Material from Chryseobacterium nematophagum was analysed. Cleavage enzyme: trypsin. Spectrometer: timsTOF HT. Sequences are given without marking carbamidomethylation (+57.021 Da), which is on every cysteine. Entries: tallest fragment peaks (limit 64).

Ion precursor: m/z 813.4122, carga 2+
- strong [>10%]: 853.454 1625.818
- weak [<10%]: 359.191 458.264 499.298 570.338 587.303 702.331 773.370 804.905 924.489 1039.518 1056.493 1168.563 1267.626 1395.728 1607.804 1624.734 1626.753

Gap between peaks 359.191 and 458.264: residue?
Observed 99.073, residue mass 99.068, matched to valine (V).

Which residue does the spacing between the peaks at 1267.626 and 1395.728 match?
The gap amounts to 128.102; the matching residue is lysine (K) at residue mass 128.095.

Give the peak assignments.
y4 (499.30); y5 (570.34); y8 (853.45); y9 (924.49); y10 (1039.52); y11 (1168.56); y12 (1267.63); y13 (1395.73); b3 (359.19); b4 (458.26); b5 (587.30); b6 (702.33); b7 (773.37); b10 (1056.49); parent-NH3++ (804.91); parent (1625.82)

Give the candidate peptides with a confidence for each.
TEKVEN(deam)APADAPNIR
Chance of being right: 99%
Competing matches: n/a

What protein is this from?
DUF4377 domain-containing protein (D1632_13640, A0A3M7LC77), residues 45 to 59.